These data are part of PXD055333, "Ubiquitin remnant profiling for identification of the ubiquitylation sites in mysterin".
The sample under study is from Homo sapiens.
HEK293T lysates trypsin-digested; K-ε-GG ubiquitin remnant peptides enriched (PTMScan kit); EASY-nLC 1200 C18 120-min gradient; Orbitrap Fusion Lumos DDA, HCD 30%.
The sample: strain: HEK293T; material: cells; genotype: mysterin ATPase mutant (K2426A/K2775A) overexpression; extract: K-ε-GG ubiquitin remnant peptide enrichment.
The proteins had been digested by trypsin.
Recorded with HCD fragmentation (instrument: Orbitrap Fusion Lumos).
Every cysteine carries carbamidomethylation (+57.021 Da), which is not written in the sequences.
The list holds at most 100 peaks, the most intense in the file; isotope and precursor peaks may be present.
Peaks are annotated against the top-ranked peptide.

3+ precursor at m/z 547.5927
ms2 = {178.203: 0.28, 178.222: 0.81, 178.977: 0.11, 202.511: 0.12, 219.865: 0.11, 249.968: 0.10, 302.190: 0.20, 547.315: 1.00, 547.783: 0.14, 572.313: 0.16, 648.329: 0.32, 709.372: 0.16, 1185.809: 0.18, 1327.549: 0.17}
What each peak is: 572.313: y5 | 648.329: y10^2 | 709.372: y6
Potential peptides:
1. (ac)-SSESK(gg)EQHNVSPR - 90%
Molecular formula: C65H105N23O27
Theoretical neutral mass: 1639.7550 Da
Share of listed intensity explained: 17%
Cleavages seen: 3 of 12
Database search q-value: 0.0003